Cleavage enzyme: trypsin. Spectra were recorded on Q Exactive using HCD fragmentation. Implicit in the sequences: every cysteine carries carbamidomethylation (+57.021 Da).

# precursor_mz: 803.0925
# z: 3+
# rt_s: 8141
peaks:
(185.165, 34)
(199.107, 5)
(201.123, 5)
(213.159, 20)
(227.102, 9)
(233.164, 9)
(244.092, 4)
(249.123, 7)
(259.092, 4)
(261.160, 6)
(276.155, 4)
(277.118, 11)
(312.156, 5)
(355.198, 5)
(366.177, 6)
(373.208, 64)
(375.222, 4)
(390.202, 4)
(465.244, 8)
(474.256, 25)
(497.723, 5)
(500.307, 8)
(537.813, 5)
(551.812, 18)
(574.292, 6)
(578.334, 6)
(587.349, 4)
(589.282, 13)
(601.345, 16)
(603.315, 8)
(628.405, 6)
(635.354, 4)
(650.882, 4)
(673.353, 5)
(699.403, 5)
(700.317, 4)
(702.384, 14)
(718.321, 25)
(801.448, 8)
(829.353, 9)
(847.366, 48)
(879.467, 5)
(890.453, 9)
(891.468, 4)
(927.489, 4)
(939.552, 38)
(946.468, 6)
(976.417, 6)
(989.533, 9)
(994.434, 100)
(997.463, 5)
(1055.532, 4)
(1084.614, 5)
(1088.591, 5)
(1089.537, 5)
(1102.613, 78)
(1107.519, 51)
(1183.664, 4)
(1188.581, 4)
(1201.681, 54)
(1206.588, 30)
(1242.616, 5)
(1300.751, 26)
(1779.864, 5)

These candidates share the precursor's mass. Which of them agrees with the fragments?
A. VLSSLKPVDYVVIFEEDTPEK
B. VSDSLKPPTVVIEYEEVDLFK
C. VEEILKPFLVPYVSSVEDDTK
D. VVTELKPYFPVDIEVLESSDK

Option A. Tally of matched b and y ions: 21 for A, 0 for B, 0 for C and 0 for D.

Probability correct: 0.99
Marked peaks:
a2	185.17
int(TP)	199.11
int(LS)	201.12
b2	213.16
int(PE)	227.10
int(IF-28)	233.16
int(FE-28)	249.12
int(EE)	259.09
int(IF)	261.16
y2	276.16
int(FE)	277.12
int(PVD)	312.16
y3-18	355.20
y3	373.21
int(IFE)	390.20
y4	474.26
y8(2+)	497.72
b5	500.31
b10(2+)	551.81
y5	589.28
b11(2+)	601.35
b6	628.41
b12(2+)	650.88
int(PVDYVV)	673.35
y6-18	700.32
y6	718.32
y7-18	829.35
y7	847.37
b9	939.55
y8-18	976.42
y8	994.43
y19-17(2+)	1089.54
b10	1102.61
y9	1107.52
b11-18	1183.66
y10-18	1188.58
b11	1201.68
y10	1206.59
b12	1300.75
y15	1779.86